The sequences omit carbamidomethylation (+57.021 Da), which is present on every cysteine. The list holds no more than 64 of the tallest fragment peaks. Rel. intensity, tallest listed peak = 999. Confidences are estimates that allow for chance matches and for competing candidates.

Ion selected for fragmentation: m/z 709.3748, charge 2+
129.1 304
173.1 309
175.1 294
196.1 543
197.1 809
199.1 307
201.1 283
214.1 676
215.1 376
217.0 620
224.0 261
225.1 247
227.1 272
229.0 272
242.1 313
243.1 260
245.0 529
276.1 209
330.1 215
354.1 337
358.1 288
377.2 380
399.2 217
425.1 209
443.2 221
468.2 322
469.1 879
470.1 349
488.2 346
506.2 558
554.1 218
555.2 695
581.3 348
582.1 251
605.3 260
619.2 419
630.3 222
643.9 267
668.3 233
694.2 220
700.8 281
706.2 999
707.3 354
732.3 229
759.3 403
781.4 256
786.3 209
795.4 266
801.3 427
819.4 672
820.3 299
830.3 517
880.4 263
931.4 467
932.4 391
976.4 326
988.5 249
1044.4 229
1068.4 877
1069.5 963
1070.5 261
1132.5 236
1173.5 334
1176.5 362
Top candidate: QIEDLLTVETEK
Confidence: 0.99
Other possibilities: none found
Modified residues: none
Molecular formula: C61H104N14O24
Backbone bonds with an ion: 8 of 11
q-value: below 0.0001
Species: Trichodesmium erythraeum
Marked peaks: 706.2: y6 | 214.1: a2 | 819.4: y7 | 506.2: y4 | 932.4: y8 | 377.2: y3 | 1176.5: y10 | 707.3: y6 isotope | 581.3: b5-18 | 354.1: b3-17 or y6^2+ | 468.2: b4-18 | 242.1: b2 | 129.1: y1-18 | 820.3: y7 isotope | 795.4: b7-18 | 224.0: b2-18 | 605.3: y5 | 276.1: y2

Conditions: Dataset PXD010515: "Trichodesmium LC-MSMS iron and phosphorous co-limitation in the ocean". This sample is of Trichodesmium erythraeum IMS101 origin. Recorded for this sample: strain: IMS101. Protease used: trypsin. Spectra were acquired on Orbitrap Fusion. Low-resolution MS/MS; allow 0.5 m/z on fragment masses.